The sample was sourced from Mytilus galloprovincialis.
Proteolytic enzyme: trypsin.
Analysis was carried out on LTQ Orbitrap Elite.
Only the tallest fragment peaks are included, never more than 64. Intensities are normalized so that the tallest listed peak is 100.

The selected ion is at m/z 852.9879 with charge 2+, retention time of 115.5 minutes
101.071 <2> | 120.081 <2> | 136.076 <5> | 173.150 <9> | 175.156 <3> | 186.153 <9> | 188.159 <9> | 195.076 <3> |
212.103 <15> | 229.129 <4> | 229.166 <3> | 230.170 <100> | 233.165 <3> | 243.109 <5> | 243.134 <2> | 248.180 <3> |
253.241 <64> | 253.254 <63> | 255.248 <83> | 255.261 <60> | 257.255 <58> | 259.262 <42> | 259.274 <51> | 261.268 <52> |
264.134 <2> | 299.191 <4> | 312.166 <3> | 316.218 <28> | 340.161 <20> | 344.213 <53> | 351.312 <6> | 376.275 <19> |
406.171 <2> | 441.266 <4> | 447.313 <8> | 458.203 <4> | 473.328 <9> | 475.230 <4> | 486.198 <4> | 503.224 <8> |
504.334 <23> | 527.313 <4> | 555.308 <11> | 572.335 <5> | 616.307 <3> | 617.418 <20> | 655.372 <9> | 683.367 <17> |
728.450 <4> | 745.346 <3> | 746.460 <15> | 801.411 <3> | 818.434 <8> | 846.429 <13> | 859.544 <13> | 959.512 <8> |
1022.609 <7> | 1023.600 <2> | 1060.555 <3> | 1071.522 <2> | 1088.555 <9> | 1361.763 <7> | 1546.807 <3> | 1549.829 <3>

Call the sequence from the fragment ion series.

The precursor ion at m/z 852.9879 carries charge 2+, so its neutral mass is 1703.961 Da.

Beginning at water plus a proton (19.018), read the y ions from the C-terminus:
y1 376.275: +357.257 = K(+229.16)
y2 447.313: +71.038 = A
y3 504.334: +57.021 = G
y4 617.418: +113.084 = L/I
y5 746.460: +129.042 = E
y6 859.544: +113.084 = L/I
y7 1022.609: +163.065 = Y
y 1361.763: +339.154 = a gap of unknown composition
What is left from the last y ion to MH+: 343.21 = N with the terminal +229.16

b ions: N-terminus first, starting mass one proton (1.007):
b1 344.213: +343.206 = N with the terminal +229.16
b2 441.266: +97.053 = P
b3 555.308: +114.042 = N
b4 683.367: +128.059 = Q
b5 846.429: +163.062 = Y
b6 959.512: +113.083 = L/I
b7 1088.555: +129.043 = E

The peptide that matches is [TMT6plex]-NPNQYLELGAK[TMT6plex], with a calculated mass of 1703.961 Da. Telling L from I takes more than these masses.

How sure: 0.99
Labelled peaks: y1 +K[TMT6plex] at 376.275 | y2 +A at 447.313 | y3 +G at 504.334 | y4 +L at 617.418 | y5 +E at 746.460 | y6 +L at 859.544 | y7 +Y at 1022.609 | y10 +PNQ at 1361.763 | b1 +[TMT6plex]-N at 344.213 | b2 +P at 441.266 | b3 +N at 555.308 | b4 +Q at 683.367 | b5 +Y at 846.429 | b6 +L at 959.512 | b7 +E at 1088.555 | y5-18 at 728.450 | b7-17 at 1071.522 | a1 at 316.218 | a3 at 527.313 | a4 at 655.372 | a5 at 818.434 | a7 at 1060.555 | int PNQ at 340.161 | int NQY at 406.171 | int PNQY at 503.224 | int PNQYL at 616.307 | int PNQYLE at 745.346 | imm Q at 101.071 | imm Y at 136.076 | tag ion at 230.170